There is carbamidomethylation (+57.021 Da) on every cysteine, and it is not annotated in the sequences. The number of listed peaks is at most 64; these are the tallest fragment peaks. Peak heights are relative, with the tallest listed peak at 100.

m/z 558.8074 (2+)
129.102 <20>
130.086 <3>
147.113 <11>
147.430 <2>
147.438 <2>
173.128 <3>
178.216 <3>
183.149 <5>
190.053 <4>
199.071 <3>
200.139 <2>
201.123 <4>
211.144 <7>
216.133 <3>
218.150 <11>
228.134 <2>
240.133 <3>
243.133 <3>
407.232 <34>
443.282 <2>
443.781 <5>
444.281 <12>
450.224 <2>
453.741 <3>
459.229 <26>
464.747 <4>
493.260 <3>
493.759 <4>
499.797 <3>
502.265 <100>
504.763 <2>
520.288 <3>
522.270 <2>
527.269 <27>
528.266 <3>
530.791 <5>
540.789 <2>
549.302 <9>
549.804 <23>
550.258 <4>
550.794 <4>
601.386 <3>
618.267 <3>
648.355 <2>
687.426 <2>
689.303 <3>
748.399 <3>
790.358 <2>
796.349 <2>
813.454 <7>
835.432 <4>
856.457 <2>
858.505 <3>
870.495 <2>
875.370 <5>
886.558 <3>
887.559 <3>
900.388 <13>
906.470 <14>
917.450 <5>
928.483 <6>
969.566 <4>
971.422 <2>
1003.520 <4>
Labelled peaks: 502.27 y9^2+; 549.80 p-H2O^2+; 129.10 y1-H2O; 906.47 y8; 147.11 y1; 211.14 b2; 183.15 a2; 1003.52 y9; 835.43 y7; 453.74 y8^2+; 493.26 y9-H2O^2+; 748.40 y6; 130.09 y1-NH3; 856.46 b8
Possible peptides:
* IPASMKEVNK - 0.99
PTMs: none
Formula: C48H85N13O15S
Calculated monoisotopic mass: 1115.6009 Da
Mass error: -0.6 ppm
Intensity explained: 43%
Backbone bonds with an ion: 6 of 9

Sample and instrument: The fragmentation method was HCD. These are synthetic peptides, not a digest.